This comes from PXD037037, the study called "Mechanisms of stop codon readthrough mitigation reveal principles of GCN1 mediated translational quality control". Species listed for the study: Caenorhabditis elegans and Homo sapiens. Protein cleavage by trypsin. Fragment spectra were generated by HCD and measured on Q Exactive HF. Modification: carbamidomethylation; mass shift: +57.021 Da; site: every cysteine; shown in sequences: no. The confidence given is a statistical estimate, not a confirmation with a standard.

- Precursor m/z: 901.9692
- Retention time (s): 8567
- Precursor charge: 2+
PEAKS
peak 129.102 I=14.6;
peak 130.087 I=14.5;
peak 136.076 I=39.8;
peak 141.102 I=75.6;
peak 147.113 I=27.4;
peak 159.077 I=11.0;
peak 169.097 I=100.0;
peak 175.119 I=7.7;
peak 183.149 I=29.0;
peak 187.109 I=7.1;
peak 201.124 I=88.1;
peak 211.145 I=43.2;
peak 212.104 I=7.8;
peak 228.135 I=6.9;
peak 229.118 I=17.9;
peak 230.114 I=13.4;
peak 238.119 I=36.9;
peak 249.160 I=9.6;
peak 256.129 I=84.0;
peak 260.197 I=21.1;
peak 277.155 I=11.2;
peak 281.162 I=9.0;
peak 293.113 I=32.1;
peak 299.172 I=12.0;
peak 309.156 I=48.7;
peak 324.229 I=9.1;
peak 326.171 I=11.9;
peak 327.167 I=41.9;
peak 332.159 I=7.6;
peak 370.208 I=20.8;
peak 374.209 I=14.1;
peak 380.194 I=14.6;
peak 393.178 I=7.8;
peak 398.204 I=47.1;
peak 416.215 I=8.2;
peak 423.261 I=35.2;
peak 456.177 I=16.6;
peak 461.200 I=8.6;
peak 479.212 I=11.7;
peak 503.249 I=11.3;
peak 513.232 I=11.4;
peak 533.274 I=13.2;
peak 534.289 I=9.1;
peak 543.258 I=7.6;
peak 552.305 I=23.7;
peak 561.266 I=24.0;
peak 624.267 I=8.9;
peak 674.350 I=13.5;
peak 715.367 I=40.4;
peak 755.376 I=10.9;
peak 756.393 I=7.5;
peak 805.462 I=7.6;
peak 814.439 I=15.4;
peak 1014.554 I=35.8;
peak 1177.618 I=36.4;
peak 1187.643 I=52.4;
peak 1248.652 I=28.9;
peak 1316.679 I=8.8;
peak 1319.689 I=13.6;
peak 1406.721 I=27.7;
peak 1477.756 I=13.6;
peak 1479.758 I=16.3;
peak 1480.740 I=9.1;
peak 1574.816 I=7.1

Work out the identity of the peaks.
{"147.113": "y1 +K", "260.197": "y2 +L", "423.261": "y3 +Y", "552.305": "y4 +E", "715.367": "y5 +Y", "814.439": "y6 +V", "1014.554": "y8 +LS", "1177.618": "y9 +Y", "1248.652": "y10 +A", "1319.689": "y11 +A", "1406.721": "y12 +S", "1477.756": "y13 +A", "1574.816": "y14 +P", "229.118": "b2 +DI", "326.171": "b3 +P", "129.102": "y1-H2O", "130.087": "y1-NH3", "534.289": "y4-H2O", "201.124": "a2", "212.104": "int(ASA-H2O)", "230.114": "int(ASA)", "238.119": "int(PAS-H2O)", "256.129": "int(PAS)", "327.167": "int(PASA)", "393.178": "int(SAAY)", "398.204": "int(PASAA)", "456.177": "int(YEY)", "479.212": "int(SVYE)", "561.266": "int(PASAAY)", "136.076": "imm. Y"}

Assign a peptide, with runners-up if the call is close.
DIPASAAYLSVYEYLK
P(correct): 99%

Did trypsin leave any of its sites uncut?
There are none.

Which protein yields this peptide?
Protein dif-1 (dif-1, Q27257, Caenorhabditis elegans), residues 176 to 191.